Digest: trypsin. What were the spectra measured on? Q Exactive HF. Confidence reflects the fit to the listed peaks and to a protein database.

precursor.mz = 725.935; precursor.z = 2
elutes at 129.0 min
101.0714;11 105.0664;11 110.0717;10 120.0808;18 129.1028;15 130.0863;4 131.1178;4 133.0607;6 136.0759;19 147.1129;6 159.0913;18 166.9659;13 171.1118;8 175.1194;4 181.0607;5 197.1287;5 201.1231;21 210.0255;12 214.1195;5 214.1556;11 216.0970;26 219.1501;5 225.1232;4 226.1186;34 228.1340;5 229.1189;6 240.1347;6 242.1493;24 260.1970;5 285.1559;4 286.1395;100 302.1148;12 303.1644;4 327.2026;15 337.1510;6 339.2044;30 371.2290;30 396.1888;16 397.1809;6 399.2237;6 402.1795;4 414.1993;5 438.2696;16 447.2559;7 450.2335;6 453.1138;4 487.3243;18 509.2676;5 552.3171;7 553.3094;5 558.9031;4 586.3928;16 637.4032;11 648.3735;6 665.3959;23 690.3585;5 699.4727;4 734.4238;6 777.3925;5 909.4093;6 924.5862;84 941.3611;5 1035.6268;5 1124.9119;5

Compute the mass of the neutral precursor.
1449.855 Da, where the mass equals 2 times (m/z − 1.00728).

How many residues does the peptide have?
Its length is 13 residues.

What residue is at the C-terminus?
Lysine, symbol K.

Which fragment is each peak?
y1 +K (147.1129) | y2 +L (260.1970) | y4 +NL (487.3243) | y5 +V (586.3928) | y6 +I (699.4727) | y8 +PQ (924.5862) | b2 +IG (171.1118) | b3 +D (286.1395) | b4 +L (399.2237) | y1-H2O (129.1028) | y1-NH3 (130.0863) | y9-NH3 (1035.6268) | b5-H2O (509.2676) | a4 (371.2290) | internal IVN (327.2026) | internal LQP (339.2044) | internal GDLQ (414.1993) | internal PQIV (438.2696) | internal PQIVN (552.3171) | internal PQIVNL (665.3959) | Q immonium (101.0714)

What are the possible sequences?
IGDLQPQIVNLLK (prob. 99%)

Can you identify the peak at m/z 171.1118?
The peak at m/z 171.1118 comes from b2, that is, the first 2 residues (IG), charge 1+.

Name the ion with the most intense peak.
The identity of the m/z 286.1395 peak is b3: the first 3 residues (IGD), charge 1+.